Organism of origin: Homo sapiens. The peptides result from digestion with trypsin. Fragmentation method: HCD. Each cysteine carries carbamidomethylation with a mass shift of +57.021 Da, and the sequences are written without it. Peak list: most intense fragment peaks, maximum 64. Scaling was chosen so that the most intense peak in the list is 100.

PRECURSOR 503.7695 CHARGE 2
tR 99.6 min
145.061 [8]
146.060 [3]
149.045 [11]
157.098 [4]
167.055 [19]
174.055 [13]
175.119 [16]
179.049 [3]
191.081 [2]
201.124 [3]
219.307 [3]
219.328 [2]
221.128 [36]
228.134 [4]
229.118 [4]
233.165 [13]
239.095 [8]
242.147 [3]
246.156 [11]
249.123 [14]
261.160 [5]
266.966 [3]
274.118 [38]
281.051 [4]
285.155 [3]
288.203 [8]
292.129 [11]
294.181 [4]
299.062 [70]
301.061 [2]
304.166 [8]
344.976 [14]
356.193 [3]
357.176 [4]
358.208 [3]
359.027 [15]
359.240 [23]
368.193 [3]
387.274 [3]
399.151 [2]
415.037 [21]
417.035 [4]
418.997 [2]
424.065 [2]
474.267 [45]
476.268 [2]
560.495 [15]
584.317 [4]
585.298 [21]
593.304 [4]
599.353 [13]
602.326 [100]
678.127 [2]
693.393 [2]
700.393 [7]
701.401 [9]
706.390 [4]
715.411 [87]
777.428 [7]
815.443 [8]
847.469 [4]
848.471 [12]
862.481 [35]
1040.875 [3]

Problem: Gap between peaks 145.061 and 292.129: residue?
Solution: They sit 147.068 apart, and that matches phenylalanine (F) (residue mass 147.068).

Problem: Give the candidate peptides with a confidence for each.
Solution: (carb)-TFLQDLAR (0.99)

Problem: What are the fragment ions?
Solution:
b1: 145.061
y1: 175.119
internal DL-CO: 201.124
internal DL: 229.118
internal FL-CO: 233.165
y2: 246.156
internal FL: 261.160
b2-H2O: 274.118
b2: 292.129
internal LQD: 357.176
y6^2: 358.208
y3: 359.240
y4: 474.267
y5-H2O: 584.317
y5-NH3: 585.298
y5: 602.326
y6: 715.411
y7: 862.481

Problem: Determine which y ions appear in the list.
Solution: y1, y2, y3, y4, y5, y6 and y7.